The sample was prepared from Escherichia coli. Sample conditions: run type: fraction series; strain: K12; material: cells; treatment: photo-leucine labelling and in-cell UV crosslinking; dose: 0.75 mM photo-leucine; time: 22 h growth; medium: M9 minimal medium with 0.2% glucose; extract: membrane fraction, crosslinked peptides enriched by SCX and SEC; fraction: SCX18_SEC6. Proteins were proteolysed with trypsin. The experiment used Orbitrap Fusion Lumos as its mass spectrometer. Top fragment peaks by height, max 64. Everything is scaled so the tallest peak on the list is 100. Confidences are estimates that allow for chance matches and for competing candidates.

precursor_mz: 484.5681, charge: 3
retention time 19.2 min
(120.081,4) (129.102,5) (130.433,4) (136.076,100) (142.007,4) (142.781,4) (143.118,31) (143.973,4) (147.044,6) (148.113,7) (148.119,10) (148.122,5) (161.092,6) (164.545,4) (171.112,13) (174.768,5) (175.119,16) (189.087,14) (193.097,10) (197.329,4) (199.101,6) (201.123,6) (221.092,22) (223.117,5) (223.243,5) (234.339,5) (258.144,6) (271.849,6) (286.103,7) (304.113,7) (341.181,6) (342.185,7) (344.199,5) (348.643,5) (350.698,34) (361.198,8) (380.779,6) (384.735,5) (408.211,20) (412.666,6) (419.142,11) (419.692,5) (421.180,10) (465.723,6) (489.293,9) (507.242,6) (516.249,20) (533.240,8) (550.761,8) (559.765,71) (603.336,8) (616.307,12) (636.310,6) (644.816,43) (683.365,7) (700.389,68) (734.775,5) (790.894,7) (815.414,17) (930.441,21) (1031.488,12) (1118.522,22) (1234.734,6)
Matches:
1. YGISTDDPNKWR, confident
Modified residues: none
Intensity explained: 79%
Bonds covered: 11 of 11
Observed mass: 1450.682 Da
What each peak is: {"136.076": "immonium Y", "143.118": "int(GI-CO)", "161.092": "int(ST-CO)", "171.112": "int(GI)", "175.119": "y1", "189.087": "int(ST)", "193.097": "a2", "201.123": "int(IS)", "221.092": "b2", "258.144": "int(GIS)", "286.103": "int(STD-H2O)", "304.113": "int(STD)", "342.185": "y5-NH3++", "350.698": "y5++", "361.198": "y2", "408.211": "y6++", "419.142": "int(STDD)", "465.723": "y7++", "489.293": "y3", "507.242": "y8-H2O++", "516.249": "y8++", "550.761": "y9-H2O++", "559.765": "y9++", "603.336": "y4", "616.307": "y10++", "644.816": "y11++", "683.365": "y5-NH3", "700.389": "y5", "815.414": "y6", "930.441": "y7", "1031.488": "y8", "1118.522": "y9"}